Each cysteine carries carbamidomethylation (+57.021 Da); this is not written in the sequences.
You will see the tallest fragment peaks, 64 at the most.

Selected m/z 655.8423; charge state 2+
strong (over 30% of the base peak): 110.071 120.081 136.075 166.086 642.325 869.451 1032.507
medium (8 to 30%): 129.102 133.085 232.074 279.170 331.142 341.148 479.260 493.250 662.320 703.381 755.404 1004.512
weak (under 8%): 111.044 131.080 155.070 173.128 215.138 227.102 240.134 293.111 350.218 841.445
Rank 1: IVHEYIGGYIF (0.99)
Modifications: none
Formula: C65H91N13O16
Calculated monoisotopic mass: 1309.6707 Da
Mass error: -0.5 ppm
Intensity explained: 73%
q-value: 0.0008
Residues the ladder does not order: I1-H3
Fragment matches:
m/z 110.071: imm. H
m/z 120.081: imm. F
m/z 136.075: imm. Y
m/z 166.086: y1
m/z 279.170: y2
m/z 293.111: internal EY
m/z 350.218: b3
m/z 479.260: b4
m/z 642.325: b5
m/z 755.404: b6
m/z 869.451: b8
m/z 1032.507: b9

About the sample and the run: The protease used was trypsin. Instrument for these spectra: Q Exactive Plus.